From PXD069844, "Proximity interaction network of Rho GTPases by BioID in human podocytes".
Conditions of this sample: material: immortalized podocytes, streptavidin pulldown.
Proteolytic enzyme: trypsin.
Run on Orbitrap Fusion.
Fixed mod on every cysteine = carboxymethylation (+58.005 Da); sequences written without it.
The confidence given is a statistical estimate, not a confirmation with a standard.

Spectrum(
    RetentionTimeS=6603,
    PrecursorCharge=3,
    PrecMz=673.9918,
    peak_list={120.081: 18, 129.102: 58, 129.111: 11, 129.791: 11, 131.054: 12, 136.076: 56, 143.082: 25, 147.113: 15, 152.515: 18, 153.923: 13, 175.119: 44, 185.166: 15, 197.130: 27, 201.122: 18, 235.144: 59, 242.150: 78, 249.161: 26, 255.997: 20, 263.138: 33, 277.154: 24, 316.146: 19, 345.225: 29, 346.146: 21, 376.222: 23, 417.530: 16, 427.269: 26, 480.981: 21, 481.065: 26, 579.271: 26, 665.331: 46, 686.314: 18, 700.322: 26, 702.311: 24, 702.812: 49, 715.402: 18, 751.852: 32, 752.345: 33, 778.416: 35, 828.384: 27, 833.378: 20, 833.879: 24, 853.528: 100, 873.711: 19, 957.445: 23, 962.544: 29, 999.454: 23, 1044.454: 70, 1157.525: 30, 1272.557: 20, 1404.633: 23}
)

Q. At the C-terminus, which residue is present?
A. Arginine (R).

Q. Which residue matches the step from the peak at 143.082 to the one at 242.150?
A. A difference of 99.068 is observed; it matches valine (V), residue mass 99.068.

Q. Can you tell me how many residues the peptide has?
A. The peptide has 18 residues.

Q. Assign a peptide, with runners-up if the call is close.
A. {"AAVLYVMDLSEQCGHGLR": "confident"}

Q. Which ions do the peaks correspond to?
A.
175.12 y1
345.23 y3
700.32 y6
828.38 y7
1044.45 y9
1157.53 y10
579.27 y10++
1272.56 y11
702.31 y12++
751.85 y13++
833.38 y14++
143.08 b2
242.15 b3
346.15 VMD internal
376.22 VLY internal
136.08 immonium Y
833.88 y14++ 13C

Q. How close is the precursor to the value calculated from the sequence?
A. Expected m/z 673.9924; deviation -0.9 ppm.